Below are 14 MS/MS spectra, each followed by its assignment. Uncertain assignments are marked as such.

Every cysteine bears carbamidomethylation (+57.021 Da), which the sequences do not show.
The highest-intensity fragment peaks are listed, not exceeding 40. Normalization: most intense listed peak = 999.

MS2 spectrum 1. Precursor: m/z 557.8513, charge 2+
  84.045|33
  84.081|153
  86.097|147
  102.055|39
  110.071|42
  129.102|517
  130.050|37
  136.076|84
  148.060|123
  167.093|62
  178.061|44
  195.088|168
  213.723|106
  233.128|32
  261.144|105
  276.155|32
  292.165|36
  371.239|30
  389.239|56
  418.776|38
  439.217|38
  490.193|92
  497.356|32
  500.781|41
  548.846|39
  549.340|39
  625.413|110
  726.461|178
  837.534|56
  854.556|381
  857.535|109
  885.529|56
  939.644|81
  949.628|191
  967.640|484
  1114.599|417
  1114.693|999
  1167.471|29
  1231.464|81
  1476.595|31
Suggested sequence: ITRINKKIE (confidence 0.99)
Theoretical neutral mass: 1113.6870 Da
Precursor mass error: +0.9 ppm
Bonds covered: 4 of 8
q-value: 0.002
Species: Bos taurus
Neutral mass: 1113.688 Da
Peak assignments:
  84.045|33 [immonium E-H2O]
  84.081|153 [immonium K-NH3]
  86.097|147 [immonium L/I]
  102.055|39 [immonium E]
  110.071|42 [?]
  129.102|517 [?]
  130.050|37 [y(1)-H2O]
  136.076|84 [?]
  148.060|123 [y(1)]
  167.093|62 [?]
  178.061|44 [?]
  195.088|168 [?]
  213.723|106 [?]
  233.128|32 [?]
  261.144|105 [y(2)]
  276.155|32 [?]
  292.165|36 [?]
  371.239|30 [b(3)]
  389.239|56 [y(3)]
  418.776|38 [b(7)-H2O^2]
  439.217|38 [?]
  490.193|92 [?]
  497.356|32 [?]
  500.781|41 [?]
  548.846|39 [precursor-H2O^2]
  549.340|39 [precursor-NH3^2]
  625.413|110 [?]
  726.461|178 [b(6)]
  837.534|56 [b(7)-NH3]
  854.556|381 [b(7)]
  857.535|109 [?]
  885.529|56 [?]
  939.644|81 [a(8)]
  949.628|191 [b(8)-H2O]
  967.640|484 [b(8)]
  1114.599|417 [?]
  1114.693|999 [precursor]
  1167.471|29 [?]
  1231.464|81 [?]
  1476.595|31 [?]

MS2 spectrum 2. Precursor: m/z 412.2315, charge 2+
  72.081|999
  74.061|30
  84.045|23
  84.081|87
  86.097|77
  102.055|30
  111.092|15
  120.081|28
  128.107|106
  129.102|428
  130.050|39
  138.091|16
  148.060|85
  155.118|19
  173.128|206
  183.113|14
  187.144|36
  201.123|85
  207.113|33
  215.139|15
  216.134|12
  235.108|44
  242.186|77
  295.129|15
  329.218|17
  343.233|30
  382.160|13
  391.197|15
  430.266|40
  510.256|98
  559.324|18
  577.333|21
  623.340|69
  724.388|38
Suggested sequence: VTLKSFE (confidence 0.99)
Theoretical neutral mass: 822.4487 Da
Precursor mass error: -0.3 ppm
Bonds covered: 6 of 6
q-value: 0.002
Species: Homo sapiens
Neutral mass: 822.448 Da
Peak assignments:
  72.081|999 [immonium V]
  74.061|30 [immonium T]
  84.045|23 [immonium E-H2O]
  84.081|87 [immonium K-NH3]
  86.097|77 [immonium L/I]
  102.055|30 [immonium E]
  111.092|15 [?]
  120.081|28 [immonium F]
  128.107|106 [?]
  129.102|428 [?]
  130.050|39 [y(1)-H2O]
  138.091|16 [?]
  148.060|85 [y(1)]
  155.118|19 [?]
  173.128|206 [a(2)]
  183.113|14 [b(2)-H2O]
  187.144|36 [int TL-CO]
  201.123|85 [b(2)]
  207.113|33 [int SF-CO]
  215.139|15 [int TL]
  216.134|12 [int KS]
  235.108|44 [int SF]
  242.186|77 [int LK]
  295.129|15 [y(2)]
  329.218|17 [int LKS]
  343.233|30 [int TLK]
  382.160|13 [y(3)]
  391.197|15 [?]
  430.266|40 [int TLKS]
  510.256|98 [y(4)]
  559.324|18 [?]
  577.333|21 [?]
  623.340|69 [y(5)]
  724.388|38 [y(6)]

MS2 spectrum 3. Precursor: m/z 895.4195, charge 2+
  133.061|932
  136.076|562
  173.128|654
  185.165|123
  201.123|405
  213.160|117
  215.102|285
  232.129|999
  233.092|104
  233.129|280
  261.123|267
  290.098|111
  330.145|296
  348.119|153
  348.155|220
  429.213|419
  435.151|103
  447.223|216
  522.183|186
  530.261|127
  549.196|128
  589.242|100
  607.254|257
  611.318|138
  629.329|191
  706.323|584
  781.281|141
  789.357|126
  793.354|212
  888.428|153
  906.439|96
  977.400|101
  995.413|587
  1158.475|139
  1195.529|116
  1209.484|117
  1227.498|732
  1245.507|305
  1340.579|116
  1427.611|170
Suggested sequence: TVPYSVCVSSDYSIVN (confidence 0.90)
Theoretical neutral mass: 1788.8240 Da
Precursor mass error: +0.2 ppm
Bonds covered: 5 of 15
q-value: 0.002
Species: Homo sapiens
Neutral mass: 1788.824 Da
Peak assignments:
  133.061|932 [y(1)]
  136.076|562 [immonium Y]
  173.128|654 [a(2)]
  185.165|123 [int IV-CO]
  201.123|405 [b(2)]
  213.160|117 [int IV]
  215.102|285 [y(2)-NH3]
  232.129|999 [y(2)]
  233.092|104 [?]
  233.129|280 [int PY-CO]
  261.123|267 [int PY]
  290.098|111 [int SSD]
  330.145|296 [int PYS-H2O]
  348.119|153 [?]
  348.155|220 [int PYS]
  429.213|419 [?]
  435.151|103 [?]
  447.223|216 [int VPYS]
  522.183|186 [?]
  530.261|127 [b(5)-H2O]
  549.196|128 [?]
  589.242|100 [?]
  607.254|257 [int PYSVC]
  611.318|138 [?]
  629.329|191 [b(6)-H2O]
  706.323|584 [int PYSVCV]
  781.281|141 [?]
  789.357|126 [b(7)-H2O]
  793.354|212 [?]
  888.428|153 [b(8)-H2O]
  906.439|96 [b(8)]
  977.400|101 [?]
  995.413|587 [?]
  1158.475|139 [?]
  1195.529|116 [b(11)]
  1209.484|117 [?]
  1227.498|732 [?]
  1245.507|305 [?]
  1340.579|116 [b(12)-H2O]
  1427.611|170 [b(13)-H2O]

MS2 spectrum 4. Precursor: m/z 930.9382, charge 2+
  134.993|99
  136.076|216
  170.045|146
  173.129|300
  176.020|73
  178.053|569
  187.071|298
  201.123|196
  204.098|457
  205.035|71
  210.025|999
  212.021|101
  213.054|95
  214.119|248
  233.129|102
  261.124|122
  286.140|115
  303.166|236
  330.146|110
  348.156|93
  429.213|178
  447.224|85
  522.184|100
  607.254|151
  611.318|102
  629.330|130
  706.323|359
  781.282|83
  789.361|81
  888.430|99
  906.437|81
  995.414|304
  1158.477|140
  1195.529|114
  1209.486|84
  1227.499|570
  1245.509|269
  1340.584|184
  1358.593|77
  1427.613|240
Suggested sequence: TVPYSVCVSSDYSIVNA (confidence 0.90)
Theoretical neutral mass: 1859.8611 Da
Precursor mass error: +0.4 ppm
Bonds covered: 6 of 16
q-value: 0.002
Species: Homo sapiens
Neutral mass: 1859.862 Da
Peak assignments:
  134.993|99 [?]
  136.076|216 [immonium Y]
  170.045|146 [?]
  173.129|300 [a(2)]
  176.020|73 [?]
  178.053|569 [?]
  187.071|298 [y(2)-NH3]
  201.123|196 [b(2)]
  204.098|457 [y(2)]
  205.035|71 [?]
  210.025|999 [?]
  212.021|101 [?]
  213.054|95 [?]
  214.119|248 [?]
  233.129|102 [?]
  261.124|122 [?]
  286.140|115 [y(3)-NH3]
  303.166|236 [y(3)]
  330.146|110 [int PYS-H2O]
  348.156|93 [int PYS]
  429.213|178 [?]
  447.224|85 [int VPYS]
  522.184|100 [?]
  607.254|151 [int PYSVC]
  611.318|102 [?]
  629.330|130 [b(6)-H2O]
  706.323|359 [int PYSVCV]
  781.282|83 [?]
  789.361|81 [b(7)-H2O]
  888.430|99 [b(8)-H2O]
  906.437|81 [b(8)]
  995.414|304 [?]
  1158.477|140 [?]
  1195.529|114 [b(11)]
  1209.486|84 [?]
  1227.499|570 [?]
  1245.509|269 [?]
  1340.584|184 [b(12)-H2O]
  1358.593|77 [b(12)]
  1427.613|240 [b(13)-H2O]

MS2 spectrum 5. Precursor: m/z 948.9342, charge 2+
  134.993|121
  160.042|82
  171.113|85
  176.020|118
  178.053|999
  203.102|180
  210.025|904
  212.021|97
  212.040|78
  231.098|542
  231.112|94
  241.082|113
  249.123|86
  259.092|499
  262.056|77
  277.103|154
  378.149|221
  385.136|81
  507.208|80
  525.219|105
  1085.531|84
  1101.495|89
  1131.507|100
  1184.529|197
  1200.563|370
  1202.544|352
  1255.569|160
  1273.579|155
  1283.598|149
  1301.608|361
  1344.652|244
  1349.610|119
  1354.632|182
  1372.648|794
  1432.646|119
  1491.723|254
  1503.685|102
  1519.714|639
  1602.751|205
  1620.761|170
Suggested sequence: VAGPDDIRNFDTAFTEE (confidence 0.90)
Theoretical neutral mass: 1895.8537 Da
Precursor mass error: +0.1 ppm
Bonds covered: 7 of 16
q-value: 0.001
Species: Homo sapiens
Neutral mass: 1895.854 Da
Peak assignments:
  134.993|121 [?]
  160.042|82 [?]
  171.113|85 [b(2)]
  176.020|118 [?]
  178.053|999 [?]
  203.102|180 [int TE-CO]
  210.025|904 [?]
  212.021|97 [?]
  212.040|78 [?]
  231.098|542 [int TE]
  231.112|94 [int FT-H2O]
  241.082|113 [?]
  249.123|86 [int FT]
  259.092|499 [y(2)-H2O]
  262.056|77 [?]
  277.103|154 [y(2)]
  378.149|221 [y(3)]
  385.136|81 [int GPDD]
  507.208|80 [y(4)-H2O]
  525.219|105 [y(4)]
  1085.531|84 [b(10)]
  1101.495|89 [?]
  1131.507|100 [?]
  1184.529|197 [?]
  1200.563|370 [b(11)]
  1202.544|352 [?]
  1255.569|160 [?]
  1273.579|155 [?]
  1283.598|149 [b(12)-H2O]
  1301.608|361 [b(12)]
  1344.652|244 [a(13)]
  1349.610|119 [?]
  1354.632|182 [b(13)-H2O]
  1372.648|794 [b(13)]
  1432.646|119 [?]
  1491.723|254 [a(14)]
  1503.685|102 [?]
  1519.714|639 [b(14)]
  1602.751|205 [b(15)-H2O]
  1620.761|170 [b(15)]

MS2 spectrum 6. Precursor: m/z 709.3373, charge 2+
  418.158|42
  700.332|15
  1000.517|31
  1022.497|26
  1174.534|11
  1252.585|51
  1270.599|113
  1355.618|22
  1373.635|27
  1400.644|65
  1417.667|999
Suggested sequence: SREKQAKGDTEF, carrying a sodium ion in place of a proton (+21.982 Da) at an undetermined site (confidence 0.40)
Neutral mass: 1416.660 Da
Peak assignments:
  418.158|42 [y(3)]
  700.332|15 [precursor-H2O^2]
  1000.517|31 [b(9)]
  1022.497|26 [?]
  1174.534|11 [y(10)]
  1252.585|51 [b(11)]
  1270.599|113 [?]
  1355.618|22 [?]
  1373.635|27 [?]
  1400.644|65 [?]
  1417.667|999 [precursor]

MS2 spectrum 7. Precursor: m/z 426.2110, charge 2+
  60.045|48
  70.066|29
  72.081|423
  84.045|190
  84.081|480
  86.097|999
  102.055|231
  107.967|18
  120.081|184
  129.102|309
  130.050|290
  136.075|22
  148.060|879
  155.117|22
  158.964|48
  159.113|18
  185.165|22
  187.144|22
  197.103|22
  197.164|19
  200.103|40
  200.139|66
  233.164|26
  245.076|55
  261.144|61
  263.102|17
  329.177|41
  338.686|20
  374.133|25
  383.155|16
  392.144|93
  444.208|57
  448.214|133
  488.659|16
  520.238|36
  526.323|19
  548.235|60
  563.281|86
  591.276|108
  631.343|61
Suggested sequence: AKEDFLE (confidence 0.98)
Theoretical neutral mass: 850.4072 Da
Precursor mass error: +0.2 ppm
Bonds covered: 5 of 6
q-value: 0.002
Species: Homo sapiens
Neutral mass: 850.407 Da
Peak assignments:
  60.045|48 [?]
  70.066|29 [?]
  72.081|423 [?]
  84.045|190 [immonium E-H2O]
  84.081|480 [immonium K-NH3]
  86.097|999 [immonium L/I]
  102.055|231 [immonium E]
  107.967|18 [?]
  120.081|184 [immonium F]
  129.102|309 [?]
  130.050|290 [y(1)-H2O]
  136.075|22 [?]
  148.060|879 [y(1)]
  155.117|22 [?]
  158.964|48 [?]
  159.113|18 [?]
  185.165|22 [?]
  187.144|22 [?]
  197.103|22 [?]
  197.164|19 [?]
  200.103|40 [?]
  200.139|66 [b(2)]
  233.164|26 [?]
  245.076|55 [int ED]
  261.144|61 [y(2)]
  263.102|17 [int DF]
  329.177|41 [b(3)]
  338.686|20 [?]
  374.133|25 [int EDF-H2O]
  383.155|16 [?]
  392.144|93 [int EDF]
  444.208|57 [b(4)]
  448.214|133 [?]
  488.659|16 [?]
  520.238|36 [int KEDF]
  526.323|19 [?]
  548.235|60 [?]
  563.281|86 [a(5)]
  591.276|108 [b(5)]
  631.343|61 [?]

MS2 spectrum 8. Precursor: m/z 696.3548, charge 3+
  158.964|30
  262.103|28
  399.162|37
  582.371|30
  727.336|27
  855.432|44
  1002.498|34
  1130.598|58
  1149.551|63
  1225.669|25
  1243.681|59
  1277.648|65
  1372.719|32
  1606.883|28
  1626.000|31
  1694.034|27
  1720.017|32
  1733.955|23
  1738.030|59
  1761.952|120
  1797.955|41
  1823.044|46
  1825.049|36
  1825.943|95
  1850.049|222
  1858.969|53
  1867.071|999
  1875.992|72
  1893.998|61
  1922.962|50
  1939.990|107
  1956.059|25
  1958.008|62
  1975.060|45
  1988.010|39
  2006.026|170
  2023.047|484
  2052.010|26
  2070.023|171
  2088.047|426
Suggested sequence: ARLQISM[+15.9949]CQKKAKEHNE (confidence 0.90)
Theoretical neutral mass: 2086.0412 Da
Precursor mass error: +0.7 ppm
Bonds covered: 6 of 16
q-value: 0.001
Species: Homo sapiens
Neutral mass: 2086.043 Da
Peak assignments:
  158.964|30 [?]
  262.103|28 [y(2)]
  399.162|37 [y(3)]
  582.371|30 [b(5)]
  727.336|27 [y(6)]
  855.432|44 [y(7)]
  1002.498|34 [?]
  1130.598|58 [?]
  1149.551|63 [?]
  1225.669|25 [?]
  1243.681|59 [?]
  1277.648|65 [?]
  1372.719|32 [?]
  1606.883|28 [?]
  1626.000|31 [?]
  1694.034|27 [?]
  1720.017|32 [?]
  1733.955|23 [?]
  1738.030|59 [?]
  1761.952|120 [b(15)-CH4SO]
  1797.955|41 [a(15)]
  1823.044|46 [?]
  1825.049|36 [?]
  1825.943|95 [b(15)]
  1850.049|222 [?]
  1858.969|53 [?]
  1867.071|999 [?]
  1875.992|72 [b(16)-CH4SO]
  1893.998|61 [?]
  1922.962|50 [b(16)-NH3]
  1939.990|107 [b(16)]
  1956.059|25 [?]
  1958.008|62 [?]
  1975.060|45 [?]
  1988.010|39 [?]
  2006.026|170 [?]
  2023.047|484 [?]
  2052.010|26 [?]
  2070.023|171 [?]
  2088.047|426 [?]

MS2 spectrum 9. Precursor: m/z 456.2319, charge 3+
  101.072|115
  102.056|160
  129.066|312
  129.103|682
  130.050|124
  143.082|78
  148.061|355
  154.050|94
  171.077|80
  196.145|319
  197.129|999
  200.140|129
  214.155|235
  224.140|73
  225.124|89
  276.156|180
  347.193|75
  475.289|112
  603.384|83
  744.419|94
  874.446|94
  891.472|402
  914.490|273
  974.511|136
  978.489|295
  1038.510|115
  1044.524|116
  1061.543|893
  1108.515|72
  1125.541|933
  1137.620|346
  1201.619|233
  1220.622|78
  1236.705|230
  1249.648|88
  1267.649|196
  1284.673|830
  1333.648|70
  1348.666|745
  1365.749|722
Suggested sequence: QISM[+15.9949]CQKKAKE (confidence 0.99)
Theoretical neutral mass: 1365.6745 Da
Precursor mass error: -0.4 ppm
Bonds covered: 8 of 10
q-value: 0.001
Species: Homo sapiens
Neutral mass: 1365.674 Da
Peak assignments:
  101.072|115 [a(1)]
  102.056|160 [immonium E]
  129.066|312 [?]
  129.103|682 [?]
  130.050|124 [y(1)-H2O]
  143.082|78 [?]
  148.061|355 [y(1)]
  154.050|94 [?]
  171.077|80 [?]
  196.145|319 [?]
  197.129|999 [?]
  200.140|129 [?]
  214.155|235 [a(2)]
  224.140|73 [b(2)-H2O]
  225.124|89 [b(2)-NH3]
  276.156|180 [y(2)]
  347.193|75 [y(3)]
  475.289|112 [y(4)]
  603.384|83 [y(5)]
  744.419|94 [?]
  874.446|94 [y(7)-NH3]
  891.472|402 [y(7)]
  914.490|273 [?]
  974.511|136 [y(8)-CH4SO]
  978.489|295 [?]
  1038.510|115 [y(8)]
  1044.524|116 [?]
  1061.543|893 [y(9)-CH4SO]
  1108.515|72 [y(9)-NH3]
  1125.541|933 [y(9)]
  1137.620|346 [?]
  1201.619|233 [b(10)-H2O]
  1220.622|78 [y(10)-H2O]
  1236.705|230 [?]
  1249.648|88 [?]
  1267.649|196 [?]
  1284.673|830 [?]
  1333.648|70 [?]
  1348.666|745 [?]
  1365.749|722 [?]

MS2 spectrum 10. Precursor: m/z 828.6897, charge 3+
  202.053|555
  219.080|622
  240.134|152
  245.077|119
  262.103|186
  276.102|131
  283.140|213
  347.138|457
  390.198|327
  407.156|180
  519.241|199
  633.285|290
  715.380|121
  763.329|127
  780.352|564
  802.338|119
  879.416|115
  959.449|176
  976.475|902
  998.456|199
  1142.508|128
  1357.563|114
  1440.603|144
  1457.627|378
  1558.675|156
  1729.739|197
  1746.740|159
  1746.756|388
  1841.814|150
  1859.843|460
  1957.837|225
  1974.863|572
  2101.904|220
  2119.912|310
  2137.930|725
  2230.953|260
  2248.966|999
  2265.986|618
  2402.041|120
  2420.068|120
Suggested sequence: no peptide assigned
Neutral mass: 2483.047 Da

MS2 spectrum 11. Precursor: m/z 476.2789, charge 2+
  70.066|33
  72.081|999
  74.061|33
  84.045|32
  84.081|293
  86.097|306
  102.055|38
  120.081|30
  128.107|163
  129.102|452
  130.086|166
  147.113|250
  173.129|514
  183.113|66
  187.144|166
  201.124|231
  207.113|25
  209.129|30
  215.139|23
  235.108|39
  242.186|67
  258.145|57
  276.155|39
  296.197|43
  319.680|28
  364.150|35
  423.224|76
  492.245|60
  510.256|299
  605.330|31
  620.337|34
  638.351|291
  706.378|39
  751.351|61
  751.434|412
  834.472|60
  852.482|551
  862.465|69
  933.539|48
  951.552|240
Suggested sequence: VTLKSFEK (confidence 0.99)
Theoretical neutral mass: 950.5437 Da
Precursor mass error: -0.5 ppm
Bonds covered: 7 of 7
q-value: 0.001
Species: Homo sapiens
Neutral mass: 950.543 Da
Peak assignments:
  70.066|33 [?]
  72.081|999 [immonium V]
  74.061|33 [immonium T]
  84.045|32 [immonium E-H2O]
  84.081|293 [immonium K-NH3]
  86.097|306 [immonium L/I]
  102.055|38 [immonium E]
  120.081|30 [immonium F]
  128.107|163 [?]
  129.102|452 [y(1)-H2O]
  130.086|166 [y(1)-NH3]
  147.113|250 [y(1)]
  173.129|514 [a(2)]
  183.113|66 [b(2)-H2O]
  187.144|166 [int TL-CO]
  201.124|231 [b(2)]
  207.113|25 [int SF-CO]
  209.129|30 [?]
  215.139|23 [int TL]
  235.108|39 [int SF]
  242.186|67 [int LK]
  258.145|57 [y(2)-H2O]
  276.155|39 [y(2)]
  296.197|43 [b(3)-H2O]
  319.680|28 [y(5)^2]
  364.150|35 [int SFE]
  423.224|76 [y(3)]
  492.245|60 [y(4)-H2O]
  510.256|299 [y(4)]
  605.330|31 [?]
  620.337|34 [y(5)-H2O]
  638.351|291 [y(5)]
  706.378|39 [?]
  751.351|61 [?]
  751.434|412 [y(6)]
  834.472|60 [y(7)-H2O]
  852.482|551 [y(7)]
  862.465|69 [?]
  933.539|48 [?]
  951.552|240 [precursor]

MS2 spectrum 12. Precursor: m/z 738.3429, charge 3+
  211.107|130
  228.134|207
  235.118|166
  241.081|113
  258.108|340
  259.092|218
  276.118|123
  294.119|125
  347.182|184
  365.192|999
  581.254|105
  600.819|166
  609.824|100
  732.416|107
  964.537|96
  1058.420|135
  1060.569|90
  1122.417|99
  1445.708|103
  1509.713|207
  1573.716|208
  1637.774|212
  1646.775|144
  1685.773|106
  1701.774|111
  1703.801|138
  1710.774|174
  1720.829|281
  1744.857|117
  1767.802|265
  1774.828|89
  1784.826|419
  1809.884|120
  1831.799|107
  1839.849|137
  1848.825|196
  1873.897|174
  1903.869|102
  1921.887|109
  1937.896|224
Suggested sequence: VQHPAAKM[+15.9949]IVM[+31.9898]ASHMQEQE (confidence 0.20); VQHPAAKM[+15.9949]IVMASHM[+31.9898]QEQE (confidence 0.15)
The site of the modification is ambiguous.
Neutral mass: 2212.007 Da
Peak assignments under the best match:
  211.107|130 [b(2)-NH3]
  228.134|207 [b(2)]
  235.118|166 [int HP]
  241.081|113 [?]
  258.108|340 [y(2)-H2O]
  259.092|218 [y(2)-NH3]
  276.118|123 [y(2)]
  294.119|125 [?]
  347.182|184 [b(3)-H2O]
  365.192|999 [b(3)]
  581.254|105 [?]
  600.819|166 [?]
  609.824|100 [?]
  732.416|107 [b(7)]
  964.537|96 [?]
  1058.420|135 [?]
  1060.569|90 [?]
  1122.417|99 [y(9)]
  1445.708|103 [?]
  1509.713|207 [?]
  1573.716|208 [?]
  1637.774|212 [?]
  1646.775|144 [?]
  1685.773|106 [?]
  1701.774|111 [?]
  1703.801|138 [?]
  1710.774|174 [?]
  1720.829|281 [?]
  1744.857|117 [b(16)-CH4SO]
  1767.802|265 [?]
  1774.828|89 [?]
  1784.826|419 [y(16)-CH4SO]
  1809.884|120 [?]
  1831.799|107 [y(16)-NH3]
  1839.849|137 [?]
  1848.825|196 [y(16)]
  1873.897|174 [b(17)-CH4SO]
  1903.869|102 [?]
  1921.887|109 [y(17)-CH4SO]
  1937.896|224 [b(17)]

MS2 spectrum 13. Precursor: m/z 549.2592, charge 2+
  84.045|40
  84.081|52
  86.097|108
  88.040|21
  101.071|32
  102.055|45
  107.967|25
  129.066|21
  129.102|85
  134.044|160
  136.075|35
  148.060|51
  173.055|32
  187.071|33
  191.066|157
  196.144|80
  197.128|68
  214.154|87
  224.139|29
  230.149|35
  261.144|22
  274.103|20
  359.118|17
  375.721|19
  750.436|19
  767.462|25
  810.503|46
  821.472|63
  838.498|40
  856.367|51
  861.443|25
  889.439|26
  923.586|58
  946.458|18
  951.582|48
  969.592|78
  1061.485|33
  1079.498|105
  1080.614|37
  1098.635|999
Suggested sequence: QITKYSGEGD (confidence 0.90)
Theoretical neutral mass: 1096.5037 Da
Precursor mass error: +0.2 ppm
Bonds covered: 3 of 9
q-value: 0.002
Species: Staphylococcus aureus
Neutral mass: 1096.504 Da
Peak assignments:
  84.045|40 [immonium E-H2O]
  84.081|52 [immonium K-NH3]
  86.097|108 [immonium L/I]
  88.040|21 [immonium D]
  101.071|32 [a(1)]
  102.055|45 [immonium E]
  107.967|25 [?]
  129.066|21 [?]
  129.102|85 [?]
  134.044|160 [y(1)]
  136.075|35 [immonium Y]
  148.060|51 [?]
  173.055|32 [y(2)-H2O]
  187.071|33 [?]
  191.066|157 [y(2)]
  196.144|80 [?]
  197.128|68 [?]
  214.154|87 [a(2)]
  224.139|29 [b(2)-H2O]
  230.149|35 [?]
  261.144|22 [?]
  274.103|20 [int SGE]
  359.118|17 [y(4)-H2O]
  375.721|19 [?]
  750.436|19 [?]
  767.462|25 [?]
  810.503|46 [?]
  821.472|63 [?]
  838.498|40 [?]
  856.367|51 [y(8)]
  861.443|25 [?]
  889.439|26 [b(8)-H2O]
  923.586|58 [?]
  946.458|18 [b(9)-H2O]
  951.582|48 [?]
  969.592|78 [?]
  1061.485|33 [?]
  1079.498|105 [?]
  1080.614|37 [?]
  1098.635|999 [?]

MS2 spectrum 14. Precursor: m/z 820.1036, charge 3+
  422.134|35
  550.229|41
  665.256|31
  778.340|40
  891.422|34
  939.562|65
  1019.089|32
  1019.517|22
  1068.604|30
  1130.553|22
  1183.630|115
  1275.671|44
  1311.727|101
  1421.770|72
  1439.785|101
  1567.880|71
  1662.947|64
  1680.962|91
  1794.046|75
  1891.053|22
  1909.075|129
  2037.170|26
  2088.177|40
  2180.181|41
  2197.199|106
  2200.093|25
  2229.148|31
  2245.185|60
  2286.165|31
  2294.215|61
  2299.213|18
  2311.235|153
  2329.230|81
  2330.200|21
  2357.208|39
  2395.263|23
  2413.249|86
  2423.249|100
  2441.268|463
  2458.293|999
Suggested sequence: KLQGK[+42.0470]INDEDKQKILDKCNE (confidence 0.65); K[+42.0470]LQGKINDEDKQKILDKCNE (confidence 0.15)
The site of the modification is ambiguous.
Neutral mass: 2457.289 Da
Peak assignments under the best match:
  422.134|35 [y(3)]
  550.229|41 [y(4)]
  665.256|31 [y(5)]
  778.340|40 [y(6)]
  891.422|34 [y(7)]
  939.562|65 [b(8)]
  1019.089|32 [b(17)^2]
  1019.517|22 [y(8)]
  1068.604|30 [b(9)]
  1130.553|22 [y(9)-NH3]
  1183.630|115 [b(10)]
  1275.671|44 [y(10)]
  1311.727|101 [b(11)]
  1421.770|72 [b(12)-H2O]
  1439.785|101 [b(12)]
  1567.880|71 [b(13)]
  1662.947|64 [b(14)-H2O]
  1680.962|91 [b(14)]
  1794.046|75 [b(15)]
  1891.053|22 [b(16)-H2O]
  1909.075|129 [b(16)]
  2037.170|26 [b(17)]
  2088.177|40 [?]
  2180.181|41 [b(18)-NH3]
  2197.199|106 [b(18)]
  2200.093|25 [y(18)-NH3]
  2229.148|31 [?]
  2245.185|60 [?]
  2286.165|31 [?]
  2294.215|61 [b(19)-NH3]
  2299.213|18 [?]
  2311.235|153 [b(19)]
  2329.230|81 [?]
  2330.200|21 [y(19)]
  2357.208|39 [?]
  2395.263|23 [?]
  2413.249|86 [?]
  2423.249|100 [?]
  2441.268|463 [?]
  2458.293|999 [precursor]

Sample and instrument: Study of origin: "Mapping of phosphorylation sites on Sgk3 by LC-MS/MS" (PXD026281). The sample was sourced from Homo sapiens. The study maps phosphorylation sites on recombinant human Sgk3 kinase purified from two expression hosts, insect Sf9 cells and human HEK 293T cells, to check stimulation loop, turn motif and hydrophobic motif phosphorylation. Each purified protein was digested with GluC and analysed by LC-MS/MS. The sample was digested using Glu-C. Acquisition was done on Q Exactive. Fragments with a clear isotope pattern were recalculated as singly charged ions.